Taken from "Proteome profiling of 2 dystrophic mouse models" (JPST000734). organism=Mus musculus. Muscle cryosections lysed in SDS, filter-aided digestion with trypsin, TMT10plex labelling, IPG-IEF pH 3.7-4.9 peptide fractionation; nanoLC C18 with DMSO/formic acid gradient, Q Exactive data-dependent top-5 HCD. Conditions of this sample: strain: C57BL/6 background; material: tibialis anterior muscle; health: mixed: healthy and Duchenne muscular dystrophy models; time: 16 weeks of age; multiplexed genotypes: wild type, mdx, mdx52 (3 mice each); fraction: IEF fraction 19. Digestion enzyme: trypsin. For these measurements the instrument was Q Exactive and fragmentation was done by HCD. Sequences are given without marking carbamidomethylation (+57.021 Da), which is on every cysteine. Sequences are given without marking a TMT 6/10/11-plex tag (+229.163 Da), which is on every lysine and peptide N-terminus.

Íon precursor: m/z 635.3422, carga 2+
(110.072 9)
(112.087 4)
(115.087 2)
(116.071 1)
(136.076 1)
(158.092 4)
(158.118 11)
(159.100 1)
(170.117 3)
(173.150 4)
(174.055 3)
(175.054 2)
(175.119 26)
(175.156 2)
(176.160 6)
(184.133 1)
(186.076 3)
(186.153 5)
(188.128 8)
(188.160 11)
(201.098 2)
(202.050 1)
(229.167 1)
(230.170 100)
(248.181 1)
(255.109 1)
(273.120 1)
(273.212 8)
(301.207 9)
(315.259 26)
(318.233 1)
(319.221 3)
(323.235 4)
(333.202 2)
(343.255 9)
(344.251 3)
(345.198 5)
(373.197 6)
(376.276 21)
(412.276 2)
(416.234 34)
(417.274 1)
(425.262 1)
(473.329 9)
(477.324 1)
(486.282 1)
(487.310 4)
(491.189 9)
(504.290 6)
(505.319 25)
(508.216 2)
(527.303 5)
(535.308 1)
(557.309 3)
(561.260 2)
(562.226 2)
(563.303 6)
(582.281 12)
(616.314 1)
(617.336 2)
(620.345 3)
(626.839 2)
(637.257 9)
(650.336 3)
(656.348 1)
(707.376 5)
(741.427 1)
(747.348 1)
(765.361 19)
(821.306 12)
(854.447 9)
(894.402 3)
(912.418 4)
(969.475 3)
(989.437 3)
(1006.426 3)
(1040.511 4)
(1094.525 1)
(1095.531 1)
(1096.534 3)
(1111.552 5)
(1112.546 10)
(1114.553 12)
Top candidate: ADFSN[Deamidated]EK 99%
Modified residues: deamidation on N5
Chemical formula: C50[13C]8H90N10[15N]2O19
Bond coverage: 6 of 6
Protein's organism: Mus musculus
Residues whose order the peaks leave open: none
Fragment matches:
mz,ion
230.17,whole tag
273.21,a1
301.21,b1
376.28,y1
416.23,b2
487.31,y2-H2O
505.32,y2
535.31,a3
563.30,b3
620.35,y3
650.34,b4
707.38,y4
747.35,b5-H2O
765.36,b5
854.45,y5
894.40,b6
969.48,y6